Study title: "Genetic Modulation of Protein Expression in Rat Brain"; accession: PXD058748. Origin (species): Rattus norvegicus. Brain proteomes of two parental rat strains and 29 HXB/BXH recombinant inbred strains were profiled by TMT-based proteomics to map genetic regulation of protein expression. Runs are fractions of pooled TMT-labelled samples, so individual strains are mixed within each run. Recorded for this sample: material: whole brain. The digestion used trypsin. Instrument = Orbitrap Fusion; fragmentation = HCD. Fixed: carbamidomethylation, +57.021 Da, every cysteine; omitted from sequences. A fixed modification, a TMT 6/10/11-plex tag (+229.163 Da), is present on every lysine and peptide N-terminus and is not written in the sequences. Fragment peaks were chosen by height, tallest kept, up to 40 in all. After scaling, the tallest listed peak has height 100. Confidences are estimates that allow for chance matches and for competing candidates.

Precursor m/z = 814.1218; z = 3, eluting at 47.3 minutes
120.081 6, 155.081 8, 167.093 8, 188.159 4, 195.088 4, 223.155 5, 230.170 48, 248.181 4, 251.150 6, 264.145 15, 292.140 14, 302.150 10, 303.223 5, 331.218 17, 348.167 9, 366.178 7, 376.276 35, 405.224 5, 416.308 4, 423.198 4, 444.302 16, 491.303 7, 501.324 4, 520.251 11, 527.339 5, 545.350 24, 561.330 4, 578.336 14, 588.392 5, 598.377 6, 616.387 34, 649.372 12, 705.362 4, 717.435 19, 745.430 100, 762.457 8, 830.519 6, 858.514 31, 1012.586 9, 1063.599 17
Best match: TITAEIPGHLDPGFLASDK
Probability: 99%
PTMs: only the fixed ones; Molecular formula: C105[13C]8H180N24[15N]2O33; Error: +0.8 ppm; Explained intensity: 92%; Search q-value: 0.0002; Precursor neutral mass: 2439.344 Da; Order not shown by the fragments: P7-G8, H9-D11, P12-F14
Fragment annotation:
- 745.430: b5
- 230.170: tag ion
- 376.276: y1
- 616.387: b4
- 858.514: b6
- 545.350: b3
- 717.435: a5
- 331.218: b1
- 1063.599: y8
- 444.302: b2
- 578.336: y3
- 292.140: int(PGH)
- 649.372: y4
- 520.251: int(PGHLD)
- 302.150: int(PGF)
- 1012.586: b8
- 155.081: int(PG)
- 762.457: y5
- 167.093: int(GH-CO)
- 366.178: int(HLD)
- 491.303: y2
- 251.150: int(HL)
- 120.081: immonium F
- 830.519: a6
- 598.377: b4-H2O
- 527.339: b3-H2O
- 303.223: a1
- 223.155: int(HL-CO)
- 588.392: a4
- 405.224: int(IPGH)
- 195.088: int(GH)
- 416.308: a2
- 423.198: int(GHLD)